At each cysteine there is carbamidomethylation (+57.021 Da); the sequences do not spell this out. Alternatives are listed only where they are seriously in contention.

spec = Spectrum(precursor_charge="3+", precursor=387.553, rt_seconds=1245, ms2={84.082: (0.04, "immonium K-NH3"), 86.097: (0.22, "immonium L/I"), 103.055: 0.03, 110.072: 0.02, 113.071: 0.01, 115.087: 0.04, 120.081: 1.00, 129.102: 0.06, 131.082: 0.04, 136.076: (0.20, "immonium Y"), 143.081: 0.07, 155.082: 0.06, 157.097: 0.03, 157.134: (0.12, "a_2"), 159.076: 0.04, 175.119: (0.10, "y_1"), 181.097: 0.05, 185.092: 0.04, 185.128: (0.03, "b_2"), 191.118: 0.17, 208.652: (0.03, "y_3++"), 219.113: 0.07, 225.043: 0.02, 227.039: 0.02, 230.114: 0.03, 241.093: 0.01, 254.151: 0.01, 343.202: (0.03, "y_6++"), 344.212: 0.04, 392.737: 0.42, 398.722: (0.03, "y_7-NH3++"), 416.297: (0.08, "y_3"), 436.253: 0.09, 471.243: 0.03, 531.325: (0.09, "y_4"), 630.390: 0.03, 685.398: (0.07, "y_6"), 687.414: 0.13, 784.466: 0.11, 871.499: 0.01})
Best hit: ALYQGPDLKR, probability 0.99
Mods: none
Formula: C52H85N15O15
Matched intensity: 28%
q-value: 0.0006
Taxon: Caulobacter vibrioides
Precursor neutral mass: 1159.637 Da

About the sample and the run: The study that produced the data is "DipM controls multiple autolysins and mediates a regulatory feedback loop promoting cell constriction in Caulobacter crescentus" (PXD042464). Material from Caulobacter vibrioides was analysed. Experimental condition: strain: NA1000 derivative; material: cells; extract: anti-FLAG co-immunoprecipitation after formaldehyde crosslinking. Digestion was done with trypsin. Acquisition details: instrument Q Exactive Plus, fragmentation HCD.